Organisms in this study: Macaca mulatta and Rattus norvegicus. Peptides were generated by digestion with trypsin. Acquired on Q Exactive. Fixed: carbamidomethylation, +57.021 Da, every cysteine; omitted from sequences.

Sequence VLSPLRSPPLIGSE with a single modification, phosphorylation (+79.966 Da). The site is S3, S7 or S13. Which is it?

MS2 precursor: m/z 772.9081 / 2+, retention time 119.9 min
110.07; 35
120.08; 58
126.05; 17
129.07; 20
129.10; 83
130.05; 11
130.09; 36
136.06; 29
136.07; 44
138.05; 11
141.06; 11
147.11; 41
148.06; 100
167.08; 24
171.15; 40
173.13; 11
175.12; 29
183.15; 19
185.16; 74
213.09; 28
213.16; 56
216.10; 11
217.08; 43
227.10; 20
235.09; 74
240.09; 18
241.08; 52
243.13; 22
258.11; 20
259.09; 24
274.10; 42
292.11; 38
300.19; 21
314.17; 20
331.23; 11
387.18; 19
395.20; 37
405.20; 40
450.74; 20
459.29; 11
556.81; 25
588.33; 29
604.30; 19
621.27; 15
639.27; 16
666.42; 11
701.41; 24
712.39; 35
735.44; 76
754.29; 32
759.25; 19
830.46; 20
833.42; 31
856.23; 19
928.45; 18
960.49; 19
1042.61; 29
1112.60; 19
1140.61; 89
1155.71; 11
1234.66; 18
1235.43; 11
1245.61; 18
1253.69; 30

b3 at 300.19, b6 at 666.42 and y11 at 1245.61 will fit S7 but will not fit S3. The fragment evidence, y2 at 235.09, y4 at 405.20 and b10 at 1140.61, agrees with S7 but not with S13. The position is S7, as in VLSPLRS(+79.97)PPLIGSE.

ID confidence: firm, 99%
Matched peaks:
y1-H2O: 130.05
y1: 148.06
a2: 185.16
b2: 213.16
y2-H2O: 217.08
y2: 235.09
y3-H2O: 274.10
y3: 292.11
b3: 300.19
y4-H2O: 387.18
y4: 405.20
b6: 666.42
y7: 712.39
b7-H3PO4: 735.44
b7: 833.42
b10: 1140.61
b11-H3PO4: 1155.71
y12-H3PO4: 1234.66
y11: 1245.61
b11: 1253.69